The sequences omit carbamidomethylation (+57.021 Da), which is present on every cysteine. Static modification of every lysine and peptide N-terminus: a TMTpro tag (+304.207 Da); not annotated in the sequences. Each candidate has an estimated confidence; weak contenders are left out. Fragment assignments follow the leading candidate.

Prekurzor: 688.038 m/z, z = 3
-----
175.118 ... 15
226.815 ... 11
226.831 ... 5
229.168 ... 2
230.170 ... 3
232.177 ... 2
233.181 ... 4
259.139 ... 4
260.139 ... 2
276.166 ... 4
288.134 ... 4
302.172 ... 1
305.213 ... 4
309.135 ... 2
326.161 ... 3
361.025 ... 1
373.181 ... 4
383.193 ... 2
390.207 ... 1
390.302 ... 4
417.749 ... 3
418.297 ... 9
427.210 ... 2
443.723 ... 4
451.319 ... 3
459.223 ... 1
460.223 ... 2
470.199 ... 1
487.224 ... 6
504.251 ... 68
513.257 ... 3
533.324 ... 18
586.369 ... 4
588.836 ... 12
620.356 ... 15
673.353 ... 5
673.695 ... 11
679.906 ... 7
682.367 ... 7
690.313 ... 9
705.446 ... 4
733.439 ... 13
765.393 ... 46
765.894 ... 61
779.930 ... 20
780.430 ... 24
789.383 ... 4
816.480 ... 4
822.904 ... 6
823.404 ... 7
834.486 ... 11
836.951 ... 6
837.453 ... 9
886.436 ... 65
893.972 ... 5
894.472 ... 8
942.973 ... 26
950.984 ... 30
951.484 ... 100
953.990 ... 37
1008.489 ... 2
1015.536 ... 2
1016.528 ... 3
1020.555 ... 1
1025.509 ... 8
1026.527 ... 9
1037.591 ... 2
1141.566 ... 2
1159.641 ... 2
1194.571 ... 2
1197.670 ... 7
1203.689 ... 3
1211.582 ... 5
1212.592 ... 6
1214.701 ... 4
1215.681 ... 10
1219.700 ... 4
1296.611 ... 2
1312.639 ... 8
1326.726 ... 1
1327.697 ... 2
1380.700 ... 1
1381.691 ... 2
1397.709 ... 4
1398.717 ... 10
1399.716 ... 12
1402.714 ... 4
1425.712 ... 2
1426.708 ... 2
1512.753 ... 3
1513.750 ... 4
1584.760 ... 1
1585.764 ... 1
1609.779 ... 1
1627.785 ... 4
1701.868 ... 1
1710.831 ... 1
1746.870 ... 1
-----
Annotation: 175.118 -> y1+, 259.139 -> y2-NH3+, 260.139 -> int. TW-CO, 276.166 -> y2+, 288.134 -> int. TW, 302.172 -> int. SIT, 305.213 -> intact tag, 373.181 -> y3-NH3+, 383.193 -> int. PVAD, 390.207 -> y3+, 390.302 -> a1+, 418.297 -> b1+, 443.723 -> y8++, 487.224 -> y4-NH3+, 504.251 -> y4+, 513.257 -> y9-NH3++, 533.324 -> b2+, 588.836 -> b7++, 620.356 -> b3+, 682.367 -> p-NH3+++, 690.313 -> y6+, 705.446 -> a4+, 733.439 -> b4+, 765.393 -> y13++, 765.894 -> y13++ 13C, 779.930 -> b11++, 780.430 -> b11++ 13C, 789.383 -> y7+, 816.480 -> b5-H2O+, 822.904 -> y14++, 823.404 -> y14++ 13C, 834.486 -> b5+, 836.951 -> b12++, 837.453 -> b12++ 13C, 886.436 -> y8+, 893.972 -> b13++, 894.472 -> b13++ 13C, 1025.509 -> y9-NH3+, 1159.641 -> b7-NH3+, 1211.582 -> y10-NH3+, 1212.592 -> y10-NH3+ 13C, 1312.639 -> y11-NH3+, 1425.712 -> y12-NH3+, 1426.708 -> y12-NH3+ 13C, 1512.753 -> y13-NH3+, 1513.750 -> y13-NH3+ 13C, 1627.785 -> y14-NH3+
Candidates, best first:
* LDSITWRPVADNNTR - 99%
Modified residues: only the fixed ones | Elemental formula: C83[13C]7H145N25[15N]2O28 | Explained intensity: 60% | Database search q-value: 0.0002 | Residues whose order the peaks leave open: W6-R7, A10-D11

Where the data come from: Protease for the digest: trypsin. These spectra were measured on Orbitrap Fusion Lumos.